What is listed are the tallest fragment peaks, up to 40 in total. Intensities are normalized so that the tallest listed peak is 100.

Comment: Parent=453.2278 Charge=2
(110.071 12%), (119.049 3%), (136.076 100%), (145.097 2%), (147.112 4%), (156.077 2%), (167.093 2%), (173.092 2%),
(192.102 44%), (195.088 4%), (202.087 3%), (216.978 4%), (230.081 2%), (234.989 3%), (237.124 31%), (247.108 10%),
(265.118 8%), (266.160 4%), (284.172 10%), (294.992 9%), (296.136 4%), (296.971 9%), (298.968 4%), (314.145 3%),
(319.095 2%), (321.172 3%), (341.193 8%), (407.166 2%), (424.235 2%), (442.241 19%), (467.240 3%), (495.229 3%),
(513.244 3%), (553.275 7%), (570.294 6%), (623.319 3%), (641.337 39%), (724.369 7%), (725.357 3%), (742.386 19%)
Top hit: YTAQTGHK 0.99
Modifications: none; Chemical formula: C39H60N12O13; Error: +0.8 ppm; Explained intensity: 75%; Cleavages seen: 7 of 7
Interpreted peaks: y(1) +K 147.11, y(2) +H 284.17, y(3) +G 341.19, y(4) +T 442.24, y(5) +Q 570.29, y(6) +A 641.34, y(6)^2+ 321.17, y(7) +T 742.39, b(2) +YT 265.12, y(2)-18 266.16, y(4)-18 424.24, y(5)-17 553.28, y(7)-18 724.37, y(7)-17 725.36, b(2)-18 247.11, a(2) 237.12, internal-TA-28 145.10, internal-GH-28 167.09, internal-TA 173.09, internal-GH 195.09, internal-TGH 296.14, immonium H 110.07, immonium Y 136.08

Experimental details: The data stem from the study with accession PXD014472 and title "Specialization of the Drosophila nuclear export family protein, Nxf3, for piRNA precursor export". Material from Drosophila melanogaster was analysed. Experimental condition: strain: w1118; material: ovary; genotype: wild type (control); time: 3-5 days old; treatment: Nxf3 immunoprecipitation; extract: anti-Nxf3 immunoprecipitate, on-bead trypsin digest. Digestion of the proteins employed trypsin. Setup: Q Exactive HF, HCD.